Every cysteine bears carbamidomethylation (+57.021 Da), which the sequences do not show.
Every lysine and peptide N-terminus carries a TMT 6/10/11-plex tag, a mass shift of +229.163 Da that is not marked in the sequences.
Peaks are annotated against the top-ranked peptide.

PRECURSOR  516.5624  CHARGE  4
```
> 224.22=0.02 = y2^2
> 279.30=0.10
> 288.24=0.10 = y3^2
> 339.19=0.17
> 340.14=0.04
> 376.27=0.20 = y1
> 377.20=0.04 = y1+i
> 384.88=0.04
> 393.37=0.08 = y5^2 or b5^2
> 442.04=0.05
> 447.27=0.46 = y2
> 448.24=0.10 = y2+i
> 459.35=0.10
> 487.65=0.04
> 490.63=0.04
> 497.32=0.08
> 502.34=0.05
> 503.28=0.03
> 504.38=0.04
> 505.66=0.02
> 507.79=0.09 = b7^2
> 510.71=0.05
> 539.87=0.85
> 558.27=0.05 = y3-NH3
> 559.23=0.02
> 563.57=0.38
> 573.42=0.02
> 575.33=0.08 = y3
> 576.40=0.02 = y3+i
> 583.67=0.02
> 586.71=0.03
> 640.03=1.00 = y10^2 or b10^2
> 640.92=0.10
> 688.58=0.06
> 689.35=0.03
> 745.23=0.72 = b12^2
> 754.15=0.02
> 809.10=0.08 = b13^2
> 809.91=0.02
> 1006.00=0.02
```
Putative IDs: {"ISEILLDHGAPIQAK": "very high, 99%"}
Modified residues: only the fixed ones
Formula: C88[13C]8H161N21[15N]2O26
Calculated monoisotopic mass: 2062.2192 Da
Bonds covered: 4 of 14
Taxon: Homo sapiens

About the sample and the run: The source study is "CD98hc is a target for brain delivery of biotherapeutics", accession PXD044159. Sample organism: Homo sapiens. enzyme=trypsin. Acquisition: CID on Orbitrap Fusion. Fragment m/z values are accurate only to about 0.5.